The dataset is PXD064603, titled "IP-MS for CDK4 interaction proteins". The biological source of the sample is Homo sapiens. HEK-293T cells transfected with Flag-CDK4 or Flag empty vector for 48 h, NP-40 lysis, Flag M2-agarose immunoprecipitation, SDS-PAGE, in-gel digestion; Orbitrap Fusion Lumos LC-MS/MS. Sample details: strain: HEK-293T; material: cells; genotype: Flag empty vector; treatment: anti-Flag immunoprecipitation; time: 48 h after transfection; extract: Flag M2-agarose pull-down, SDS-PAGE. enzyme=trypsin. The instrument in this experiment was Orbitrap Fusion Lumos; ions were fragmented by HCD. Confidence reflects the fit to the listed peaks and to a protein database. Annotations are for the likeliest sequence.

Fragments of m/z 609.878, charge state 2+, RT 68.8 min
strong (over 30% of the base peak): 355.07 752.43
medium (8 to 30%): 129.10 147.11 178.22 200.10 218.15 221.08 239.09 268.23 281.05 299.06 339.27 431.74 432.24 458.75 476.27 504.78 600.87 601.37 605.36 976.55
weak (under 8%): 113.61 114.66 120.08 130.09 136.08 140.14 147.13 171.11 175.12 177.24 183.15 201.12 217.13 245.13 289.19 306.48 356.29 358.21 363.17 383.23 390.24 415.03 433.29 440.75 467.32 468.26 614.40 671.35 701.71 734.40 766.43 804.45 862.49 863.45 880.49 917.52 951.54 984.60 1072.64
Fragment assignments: {"immonium F": 120.08, "y1-H2O": 129.10, "y1-NH3": 130.09, "y1": 147.11, "AQ internal": 200.10, "y2-NH3": 201.12, "y2": 218.15, "b1": 268.23, "y3": 289.19, "b2": 339.27, "QFS internal": 363.17, "y4": 390.24, "y8-H2O 2+": 431.74, "y8-NH3 2+": 432.24, "y8 2+": 440.75, "b3": 467.32, "y9 2+": 476.27, "prec-H2O 2+": 600.87, "prec-NH3 2+": 601.37, "y6": 605.36, "b4": 614.40, "y7": 752.43, "y8-H2O": 862.49, "y8-NH3": 863.45, "y8": 880.49, "y9": 951.54, "b9": 1072.64}
Candidates, best first:
1. [Myristoyl]-GAQFSKTAAK [very likely, 90%]
PTMs: myristoylation on the N-terminus
Chemical formula: C58H99N13O15
Intensity explained: 49%
Cleavages seen: 8 of 9
Protein match: Myristoylated alanine-rich C-kinase substrate (MARCKS, P29966)
Residues: 2-11
Taxon: Homo sapiens
Residues the ladder does not order: S5-K6